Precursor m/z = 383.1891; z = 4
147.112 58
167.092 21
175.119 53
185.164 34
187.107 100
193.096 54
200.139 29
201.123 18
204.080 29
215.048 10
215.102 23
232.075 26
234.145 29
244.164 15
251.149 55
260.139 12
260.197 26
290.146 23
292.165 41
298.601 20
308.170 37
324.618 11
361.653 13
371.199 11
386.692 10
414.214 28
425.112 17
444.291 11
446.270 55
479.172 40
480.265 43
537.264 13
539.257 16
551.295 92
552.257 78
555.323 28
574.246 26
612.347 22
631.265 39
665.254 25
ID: LHYC[Carbamidomethyl]IAC[Carbamidomethyl]AIH[Carbamidomethyl]SK 0.55
Observed mass: 1528.727 Da
Peaks accounted for:
- y1, 147.11
- b2, 251.15
- y2, 234.15
- b3, 414.21
- b4, 574.25
- y5, 612.35
- y6++, 386.69

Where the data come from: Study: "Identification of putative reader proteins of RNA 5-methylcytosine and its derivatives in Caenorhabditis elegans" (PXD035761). Sample species: Caenorhabditis elegans. Experimental condition: material: whole worm lysate, RNA bait pulldown; time: gravid adult; medium: NGM plates with E. coli HB101. Digestion of the proteins employed trypsin. Mass spectrometer: Q Exactive. The peak lists were processed by MaxQuant, which moves fragments of known charge to their 1+ m/z.